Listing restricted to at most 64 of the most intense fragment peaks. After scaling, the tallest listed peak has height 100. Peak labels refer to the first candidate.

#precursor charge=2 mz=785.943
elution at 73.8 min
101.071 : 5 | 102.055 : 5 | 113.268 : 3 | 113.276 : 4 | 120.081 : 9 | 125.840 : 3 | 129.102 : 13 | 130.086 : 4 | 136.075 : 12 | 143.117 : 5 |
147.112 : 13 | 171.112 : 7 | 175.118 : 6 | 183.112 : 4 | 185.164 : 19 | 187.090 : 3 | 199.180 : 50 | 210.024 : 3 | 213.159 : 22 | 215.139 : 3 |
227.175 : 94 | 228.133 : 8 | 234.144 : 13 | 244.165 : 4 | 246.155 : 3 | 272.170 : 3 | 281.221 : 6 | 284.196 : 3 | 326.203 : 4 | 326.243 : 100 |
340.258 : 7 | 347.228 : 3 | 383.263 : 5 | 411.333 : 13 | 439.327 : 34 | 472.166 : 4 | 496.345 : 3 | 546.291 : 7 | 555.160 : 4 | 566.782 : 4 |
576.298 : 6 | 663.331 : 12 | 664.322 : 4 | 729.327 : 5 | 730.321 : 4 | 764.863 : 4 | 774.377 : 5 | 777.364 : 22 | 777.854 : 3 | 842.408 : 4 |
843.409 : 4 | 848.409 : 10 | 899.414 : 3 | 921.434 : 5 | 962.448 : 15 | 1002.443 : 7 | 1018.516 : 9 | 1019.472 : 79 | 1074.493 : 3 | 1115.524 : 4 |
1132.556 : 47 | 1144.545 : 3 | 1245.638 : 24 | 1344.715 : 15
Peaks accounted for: 147.112 y1 +K, 234.144 y2 +S, 347.228 y3 +I, 576.298 y6 +GGD, 663.331 y7 +S, 777.364 y8 +N, 848.409 y9 +A, 962.448 y10 +N, 1019.472 y11 +G, 1132.556 y12 +I, 566.782 y12²⁺, 1245.638 y13 +I, 1344.715 y14 +V, 227.175 b2 +II, 326.243 b3 +V, 439.327 b4 +I, 129.102 y1-H2O, 130.086 y1-NH3, 1002.443 y11-NH3, 1115.524 y12-NH3, 199.180 a2, 411.333 a4, 143.117 internal IG-CO, 171.112 internal IG, 185.164 internal IV-CO, 213.159 internal IV, 284.196 internal IIG, 383.263 internal VIIG
Leading candidate: IIVIIGNANSGGDISK
Confidence: very high
Also possible: none found
Share of listed intensity explained: 79%; Cleavages seen: 12 of 15; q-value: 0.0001

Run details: The sample comes from Marchantia polymorpha. The peptides result from digestion with trypsin. MS/MS on Q Exactive Plus, fragmentation by HCD.